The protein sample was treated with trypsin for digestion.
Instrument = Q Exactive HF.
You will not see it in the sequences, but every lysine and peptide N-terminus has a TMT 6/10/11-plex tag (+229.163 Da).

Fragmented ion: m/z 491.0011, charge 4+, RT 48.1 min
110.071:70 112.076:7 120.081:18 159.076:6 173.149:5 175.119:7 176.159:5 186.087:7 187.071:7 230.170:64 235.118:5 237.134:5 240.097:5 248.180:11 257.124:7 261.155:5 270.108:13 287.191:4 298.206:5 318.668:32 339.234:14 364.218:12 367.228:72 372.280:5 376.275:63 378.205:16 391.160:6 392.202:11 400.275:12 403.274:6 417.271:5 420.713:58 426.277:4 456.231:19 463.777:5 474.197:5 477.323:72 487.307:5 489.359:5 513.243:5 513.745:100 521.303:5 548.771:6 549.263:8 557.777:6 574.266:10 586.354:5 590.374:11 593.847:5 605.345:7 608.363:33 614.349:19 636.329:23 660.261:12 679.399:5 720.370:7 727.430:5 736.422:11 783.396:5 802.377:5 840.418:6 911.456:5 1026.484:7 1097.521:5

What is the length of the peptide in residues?
It has 15 residues.

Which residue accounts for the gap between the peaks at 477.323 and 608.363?
The residue mass of methionine (M) is 131.040, which matches the gap of 131.040.

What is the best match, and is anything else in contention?
#1 HPGDFGADAQGAMTK 99%

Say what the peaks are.
376.275 y1+
477.323 y2+
608.363 y3+
679.399 y4+
736.422 y5+
367.228 b1+
521.303 b3+
261.155 b3++
636.329 b4+
318.668 b4++
783.396 b5+
392.202 b5++
840.418 b6+
420.713 b6++
911.456 b7+
456.231 b7++
1026.484 b8+
513.745 b8++
1097.521 b9+
549.263 b9++
339.234 a1+
159.076 int AD-CO
186.087 int QG
187.071 int AD
257.124 int AQG
270.108 int PGD
391.160 int DFGA
474.197 int PGDFG
110.071 H immonium
120.081 F immonium
230.170 cleaved tag

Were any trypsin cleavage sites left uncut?
Missed sites: 0.

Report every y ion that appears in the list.
y1, y2, y3, y4 and y5.

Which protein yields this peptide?
Myoglobin (MB, P68082), residues 120 to 134.

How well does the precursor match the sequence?
Theoretical m/z = 491.0042, thus error = -6.4 ppm.